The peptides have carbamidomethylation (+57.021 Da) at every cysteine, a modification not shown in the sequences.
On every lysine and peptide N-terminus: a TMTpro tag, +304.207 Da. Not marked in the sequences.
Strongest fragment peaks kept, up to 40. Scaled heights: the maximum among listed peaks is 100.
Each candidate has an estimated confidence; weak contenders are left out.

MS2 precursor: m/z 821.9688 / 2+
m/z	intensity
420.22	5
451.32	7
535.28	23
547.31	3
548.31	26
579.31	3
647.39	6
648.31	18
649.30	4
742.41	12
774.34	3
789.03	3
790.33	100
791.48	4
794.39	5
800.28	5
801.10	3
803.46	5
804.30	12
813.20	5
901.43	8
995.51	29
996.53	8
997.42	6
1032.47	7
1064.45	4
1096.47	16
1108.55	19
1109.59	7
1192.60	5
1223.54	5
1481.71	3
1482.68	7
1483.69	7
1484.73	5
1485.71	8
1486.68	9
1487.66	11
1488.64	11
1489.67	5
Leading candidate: DDLPGVYQK, 0.99
Precursor mass error: +0.4 ppm | Cleavages seen: 6 of 8 | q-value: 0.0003 | Species: Homo sapiens
Peak assignments:
b1	420.22
y1	451.32
b2	535.28
y2	579.31
b3	648.31
b3 isotope	649.30
y3	742.41
a5	774.34
b6	901.43
y6	995.51
y6 isotope	996.53
b7	1064.45
y7	1108.55
y7 isotope	1109.59
b8	1192.60
y8	1223.54

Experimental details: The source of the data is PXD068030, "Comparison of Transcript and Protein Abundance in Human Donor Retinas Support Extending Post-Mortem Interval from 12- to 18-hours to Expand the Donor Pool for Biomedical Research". The analysed material came from Homo sapiens. Experimental condition: material: retina (macular punch inferior to fovea); mixed in multiplex: post-mortem interval 12 h and 18 h, 7 donors; fraction: high pH fraction 23% acetonitrile. Digest: trypsin. Acquired on Orbitrap Eclipse with CID. Fragment tolerance: 0.5 m/z.